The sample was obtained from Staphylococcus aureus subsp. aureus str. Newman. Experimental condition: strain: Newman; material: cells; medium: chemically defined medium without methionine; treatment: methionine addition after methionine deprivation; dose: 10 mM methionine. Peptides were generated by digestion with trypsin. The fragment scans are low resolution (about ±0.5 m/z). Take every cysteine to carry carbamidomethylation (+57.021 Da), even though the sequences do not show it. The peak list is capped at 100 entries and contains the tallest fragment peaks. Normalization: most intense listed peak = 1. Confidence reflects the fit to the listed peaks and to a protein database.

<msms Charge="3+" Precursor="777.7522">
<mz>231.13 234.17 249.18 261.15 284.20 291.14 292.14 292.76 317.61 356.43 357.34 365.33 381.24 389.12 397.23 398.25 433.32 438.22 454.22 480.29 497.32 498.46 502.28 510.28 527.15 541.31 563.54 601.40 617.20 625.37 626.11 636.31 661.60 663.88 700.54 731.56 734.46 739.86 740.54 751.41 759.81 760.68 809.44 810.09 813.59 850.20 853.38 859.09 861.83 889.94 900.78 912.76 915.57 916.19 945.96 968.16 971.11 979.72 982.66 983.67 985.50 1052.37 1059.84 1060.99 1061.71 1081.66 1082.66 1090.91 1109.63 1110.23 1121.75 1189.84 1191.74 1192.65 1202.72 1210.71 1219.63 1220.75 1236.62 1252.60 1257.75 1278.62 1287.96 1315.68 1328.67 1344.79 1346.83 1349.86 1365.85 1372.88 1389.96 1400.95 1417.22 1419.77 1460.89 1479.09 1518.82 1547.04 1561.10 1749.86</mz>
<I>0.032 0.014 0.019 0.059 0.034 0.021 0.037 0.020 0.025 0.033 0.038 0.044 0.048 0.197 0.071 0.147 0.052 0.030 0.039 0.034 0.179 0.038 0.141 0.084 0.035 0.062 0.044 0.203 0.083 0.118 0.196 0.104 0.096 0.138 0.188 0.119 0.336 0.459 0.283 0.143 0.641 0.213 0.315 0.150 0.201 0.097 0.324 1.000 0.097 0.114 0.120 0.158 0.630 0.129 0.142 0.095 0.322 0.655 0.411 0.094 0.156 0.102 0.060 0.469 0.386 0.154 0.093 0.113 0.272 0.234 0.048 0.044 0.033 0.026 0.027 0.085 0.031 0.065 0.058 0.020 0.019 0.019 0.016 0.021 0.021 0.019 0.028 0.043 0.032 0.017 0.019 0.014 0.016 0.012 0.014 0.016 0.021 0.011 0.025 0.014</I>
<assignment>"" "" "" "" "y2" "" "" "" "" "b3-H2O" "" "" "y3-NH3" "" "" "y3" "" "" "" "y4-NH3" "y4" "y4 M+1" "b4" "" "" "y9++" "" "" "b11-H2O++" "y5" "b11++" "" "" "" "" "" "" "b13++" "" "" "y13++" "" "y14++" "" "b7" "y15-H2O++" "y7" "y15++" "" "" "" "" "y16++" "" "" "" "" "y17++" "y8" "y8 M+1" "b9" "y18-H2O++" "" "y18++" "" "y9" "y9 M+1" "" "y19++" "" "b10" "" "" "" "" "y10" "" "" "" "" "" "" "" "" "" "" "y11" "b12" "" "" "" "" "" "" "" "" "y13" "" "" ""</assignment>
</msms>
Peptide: IPYQIVVGDK(+8)EVENNQVNVR(+10)
Probability: 99%
Modifications: a heavy SILAC label on K10 and a heavy SILAC label on R20; Molecular formula: C89[13C]12H165N23[15N]6O33; Share of listed intensity explained: 58%; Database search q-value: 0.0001; Source protein: Threonine--tRNA ligase (thrS, A6QHL6); Residues: 597-616; Protein's organism: Staphylococcus aureus; Order taken from the database: G8-D9, V19-R20